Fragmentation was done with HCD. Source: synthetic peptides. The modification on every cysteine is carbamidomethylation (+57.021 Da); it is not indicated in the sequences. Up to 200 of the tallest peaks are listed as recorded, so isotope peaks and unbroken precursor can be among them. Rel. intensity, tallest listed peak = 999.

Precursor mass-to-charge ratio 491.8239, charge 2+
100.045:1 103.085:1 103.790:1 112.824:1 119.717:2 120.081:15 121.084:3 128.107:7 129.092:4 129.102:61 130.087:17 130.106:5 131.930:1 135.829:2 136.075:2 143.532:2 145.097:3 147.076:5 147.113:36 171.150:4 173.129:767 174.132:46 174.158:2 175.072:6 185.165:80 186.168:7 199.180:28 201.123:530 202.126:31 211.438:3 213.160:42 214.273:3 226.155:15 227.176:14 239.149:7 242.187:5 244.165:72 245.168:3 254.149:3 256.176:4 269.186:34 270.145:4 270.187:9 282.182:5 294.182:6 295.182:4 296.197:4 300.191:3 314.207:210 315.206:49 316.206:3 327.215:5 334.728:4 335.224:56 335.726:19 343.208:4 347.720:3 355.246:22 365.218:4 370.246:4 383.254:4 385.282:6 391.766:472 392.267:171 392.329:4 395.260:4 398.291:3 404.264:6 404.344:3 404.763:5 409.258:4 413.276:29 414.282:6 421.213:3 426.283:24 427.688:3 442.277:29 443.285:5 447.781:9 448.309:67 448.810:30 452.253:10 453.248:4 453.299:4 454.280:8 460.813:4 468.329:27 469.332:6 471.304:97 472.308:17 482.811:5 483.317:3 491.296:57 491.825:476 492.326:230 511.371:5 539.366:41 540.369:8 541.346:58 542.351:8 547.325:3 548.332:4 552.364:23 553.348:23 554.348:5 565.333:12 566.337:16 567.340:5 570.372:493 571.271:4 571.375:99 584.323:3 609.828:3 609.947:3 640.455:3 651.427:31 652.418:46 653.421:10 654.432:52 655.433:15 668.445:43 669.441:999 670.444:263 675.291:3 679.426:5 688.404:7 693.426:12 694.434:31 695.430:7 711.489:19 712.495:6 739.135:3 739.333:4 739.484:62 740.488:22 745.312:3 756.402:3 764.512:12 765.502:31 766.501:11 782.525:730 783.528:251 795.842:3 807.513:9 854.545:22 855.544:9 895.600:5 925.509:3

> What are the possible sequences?
SLIVVRAPK
Chance of being right: 99%

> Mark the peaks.
147.113 y1
244.165 y2
315.206 y3
471.304 y4
570.372 y5
669.441 y6
335.224 y6²⁺
782.525 y7
391.766 y7²⁺
448.309 y8²⁺
201.123 b2
314.207 b3
413.276 b4
668.445 b6
334.728 b6²⁺
739.484 b7
370.246 b7²⁺
129.102 y1-H2O
130.087 y1-NH3
226.155 y2-H2O
454.280 y4-NH3
553.348 y5-NH3
652.418 y6-NH3
765.502 y7-NH3
383.254 y7-NH3²⁺
296.197 b3-H2O
173.129 a2
385.282 a4
640.455 a6
711.489 a7
491.825 precursor²⁺
185.165 internal-IV-CO
199.180 internal-LI-CO
213.160 internal-IV
227.176 internal-LI
256.176 internal-VR
327.215 internal-VRA
355.246 internal-VVR
426.283 internal-VVRA
468.329 internal-IVVR
130.106 y1-H2O iso1
174.132 a2 iso1
186.168 internal-IV-CO iso1
202.126 b2 iso1
245.168 y2 iso1
316.206 y3 iso1
335.726 y6²⁺ iso1
392.267 y7²⁺ iso1
414.282 b4 iso1
448.810 y8²⁺ iso1
469.332 internal-IVVR iso1
472.308 y4 iso1
492.326 precursor²⁺ iso1
554.348 y5-NH3 iso1
571.375 y5 iso1
653.421 y6-NH3 iso1
670.444 y6 iso1
712.495 a7 iso1
740.488 b7 iso1
766.501 y7-NH3 iso1
783.528 y7 iso1

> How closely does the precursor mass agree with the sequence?
By calculation the m/z is 491.8240, which means an error of -0.3 ppm.

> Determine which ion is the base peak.
mz=669.441; ion=y6; description=the last 6 residues (VVRAPK), charge 1+

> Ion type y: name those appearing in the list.
y1, y2, y3, y4, y5, y6, y7 and y8.

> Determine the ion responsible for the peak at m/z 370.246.
The peak at m/z 370.246 is assigned to b7²⁺, which represents the first 7 residues (SLIVVRA), charge 2+.